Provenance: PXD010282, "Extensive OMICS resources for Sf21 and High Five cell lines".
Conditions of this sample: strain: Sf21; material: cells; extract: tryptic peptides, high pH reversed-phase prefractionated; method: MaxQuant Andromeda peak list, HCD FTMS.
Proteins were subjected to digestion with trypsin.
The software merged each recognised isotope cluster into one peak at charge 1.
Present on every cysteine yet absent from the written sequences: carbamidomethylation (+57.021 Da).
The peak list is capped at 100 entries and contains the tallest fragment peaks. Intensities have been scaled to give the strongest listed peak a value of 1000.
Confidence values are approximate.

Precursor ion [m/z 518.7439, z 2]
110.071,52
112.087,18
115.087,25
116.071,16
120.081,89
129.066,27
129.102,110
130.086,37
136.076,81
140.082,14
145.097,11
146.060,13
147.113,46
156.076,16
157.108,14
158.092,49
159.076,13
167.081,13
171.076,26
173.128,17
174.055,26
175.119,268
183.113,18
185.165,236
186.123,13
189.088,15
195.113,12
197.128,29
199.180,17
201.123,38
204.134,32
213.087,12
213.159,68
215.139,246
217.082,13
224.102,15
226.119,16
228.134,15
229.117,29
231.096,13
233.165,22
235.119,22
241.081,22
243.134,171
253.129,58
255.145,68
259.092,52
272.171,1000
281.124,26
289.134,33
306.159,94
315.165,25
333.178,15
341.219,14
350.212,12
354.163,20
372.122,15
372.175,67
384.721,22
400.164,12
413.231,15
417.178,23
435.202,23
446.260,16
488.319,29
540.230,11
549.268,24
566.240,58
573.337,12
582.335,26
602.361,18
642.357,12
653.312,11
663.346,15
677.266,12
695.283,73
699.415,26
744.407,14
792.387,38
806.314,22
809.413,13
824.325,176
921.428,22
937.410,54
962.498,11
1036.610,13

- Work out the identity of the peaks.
  y1 = 175.12, a2 = 185.17, y6 = 824.33, y2 = 306.16, y5 = 695.28, b2 = 213.16, int LEE = 372.18, y4 = 566.24, y7 = 937.41, y1-NH3 = 158.09, y2-NH3 = 289.13, y3 = 435.20, y6-H2O = 806.31, int LEE-H2O = 354.16, immonium R-NH3 = 112.09, y1-H2O = 157.11

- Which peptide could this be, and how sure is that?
  VLEEMEMR
Confidence in the match: firm
Alternative assignments: -

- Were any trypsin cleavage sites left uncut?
  Zero.

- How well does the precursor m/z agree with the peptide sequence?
  Calc. m/z 518.7437, error +0.3 ppm.

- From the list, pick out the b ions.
  b2.